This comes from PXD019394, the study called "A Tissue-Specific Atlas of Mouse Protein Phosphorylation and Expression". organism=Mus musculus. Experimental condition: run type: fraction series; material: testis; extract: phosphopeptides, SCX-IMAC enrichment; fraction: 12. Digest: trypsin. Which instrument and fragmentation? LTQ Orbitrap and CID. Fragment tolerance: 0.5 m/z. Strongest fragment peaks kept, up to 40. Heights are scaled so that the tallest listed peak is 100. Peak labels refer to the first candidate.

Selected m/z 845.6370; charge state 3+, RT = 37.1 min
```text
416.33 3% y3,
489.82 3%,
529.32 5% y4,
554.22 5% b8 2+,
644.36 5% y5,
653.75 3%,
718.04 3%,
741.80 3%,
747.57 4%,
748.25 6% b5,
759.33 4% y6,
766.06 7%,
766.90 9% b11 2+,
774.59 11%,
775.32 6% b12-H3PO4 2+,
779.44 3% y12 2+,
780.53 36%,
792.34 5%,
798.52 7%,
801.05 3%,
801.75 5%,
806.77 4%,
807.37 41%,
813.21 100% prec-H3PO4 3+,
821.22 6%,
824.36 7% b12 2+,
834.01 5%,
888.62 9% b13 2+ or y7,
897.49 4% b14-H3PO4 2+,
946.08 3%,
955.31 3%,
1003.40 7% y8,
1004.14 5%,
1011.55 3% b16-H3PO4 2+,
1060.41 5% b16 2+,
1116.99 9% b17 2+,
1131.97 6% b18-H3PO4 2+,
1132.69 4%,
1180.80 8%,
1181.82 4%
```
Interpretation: RRTS[+79.9663]S[+79.9663]DDES[+79.9663]EEDEDDLLQR, low; or RRT[+79.9663]SS[+79.9663]DDES[+79.9663]EEDEDDLLQR, very low; or RRT[+79.9663]S[+79.9663]SDDES[+79.9663]EEDEDDLLQR, very low
The peaks do not settle the modification site.
Protein: U3 small nucleolar RNA-associated protein 18 homolog (Utp18, Q5SSI6)
Protein positions: 198-216